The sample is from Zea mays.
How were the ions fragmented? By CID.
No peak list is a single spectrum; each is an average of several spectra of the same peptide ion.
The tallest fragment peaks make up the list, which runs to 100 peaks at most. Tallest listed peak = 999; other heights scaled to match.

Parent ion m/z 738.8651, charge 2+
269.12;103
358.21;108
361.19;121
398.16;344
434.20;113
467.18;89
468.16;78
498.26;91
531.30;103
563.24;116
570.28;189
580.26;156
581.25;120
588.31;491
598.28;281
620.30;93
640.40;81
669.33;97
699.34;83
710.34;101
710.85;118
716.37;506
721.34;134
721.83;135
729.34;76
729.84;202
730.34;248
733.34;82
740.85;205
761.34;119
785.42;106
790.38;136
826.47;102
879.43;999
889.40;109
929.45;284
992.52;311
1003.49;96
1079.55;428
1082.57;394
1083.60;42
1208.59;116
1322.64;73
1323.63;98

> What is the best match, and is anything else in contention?
  GPNESIYQGGIWR: 99%

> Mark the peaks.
{"361.19": "y2 +WR", "531.30": "y4 +GI", "588.31": "y5 +G", "716.37": "y6 +Q", "879.43": "y7 +Y", "992.52": "y8 +I", "1079.55": "y9 +S", "1208.59": "y10 +E", "1322.64": "y11 +N", "710.34": "y12++ +P", "269.12": "b3 +GPN", "398.16": "b4 +E", "598.28": "b6 +SI", "761.34": "b7 +Y", "889.40": "b8 +Q", "699.34": "y6-NH3", "467.18": "b5-H2O", "468.16": "b5-NH3", "580.26": "b6-H2O", "581.25": "b6-NH3", "570.28": "a6", "733.34": "a7", "729.84": "prec-H2O++", "730.34": "prec-NH3++", "710.85": "y12++ iso1", "1323.63": "y11 iso1"}

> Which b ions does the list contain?
b3, b4, b6, b7 and b8.